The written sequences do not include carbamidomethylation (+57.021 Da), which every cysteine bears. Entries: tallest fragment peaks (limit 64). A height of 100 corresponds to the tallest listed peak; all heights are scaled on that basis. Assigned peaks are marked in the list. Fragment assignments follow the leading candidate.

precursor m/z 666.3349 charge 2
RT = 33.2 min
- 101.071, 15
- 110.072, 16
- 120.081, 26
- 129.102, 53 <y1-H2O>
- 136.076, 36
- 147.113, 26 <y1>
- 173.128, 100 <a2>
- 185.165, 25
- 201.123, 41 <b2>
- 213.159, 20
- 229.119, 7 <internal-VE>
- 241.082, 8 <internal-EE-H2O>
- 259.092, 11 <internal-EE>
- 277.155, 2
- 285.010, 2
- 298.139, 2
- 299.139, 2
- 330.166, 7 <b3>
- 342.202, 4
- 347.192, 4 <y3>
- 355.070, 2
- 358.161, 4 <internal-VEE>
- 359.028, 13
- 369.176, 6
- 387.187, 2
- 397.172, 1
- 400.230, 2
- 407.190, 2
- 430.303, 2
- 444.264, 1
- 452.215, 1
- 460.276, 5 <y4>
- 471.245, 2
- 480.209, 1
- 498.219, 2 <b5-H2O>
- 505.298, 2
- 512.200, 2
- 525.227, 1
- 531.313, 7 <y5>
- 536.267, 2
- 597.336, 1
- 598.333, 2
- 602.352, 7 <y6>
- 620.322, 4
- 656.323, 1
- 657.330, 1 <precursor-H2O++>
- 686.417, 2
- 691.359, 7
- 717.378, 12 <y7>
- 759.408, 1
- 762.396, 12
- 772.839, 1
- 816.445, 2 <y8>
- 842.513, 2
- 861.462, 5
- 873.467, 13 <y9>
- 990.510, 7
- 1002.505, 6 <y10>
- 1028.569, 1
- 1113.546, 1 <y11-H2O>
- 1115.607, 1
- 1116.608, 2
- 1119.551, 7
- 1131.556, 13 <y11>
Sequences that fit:
  TVEEGVDAALEAK (90%)
Mods: none
Formula: C56H94N14O23
Mass error: -4.8 ppm
Intensity explained: 57%
Bonds covered: 10 of 12
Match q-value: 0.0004
Precursor neutral mass: 1330.655 Da
Order taken from the database: T1-V2, E11-A12
Likely co-fragmented peptide: DVSGEGVQQGLLK [z=2] - y4 430.30, y6 686.42, y8 842.51, y10 1028.57, y11 1115.61

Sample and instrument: Enzyme: trypsin. Acquisition was done on Q Exactive HF.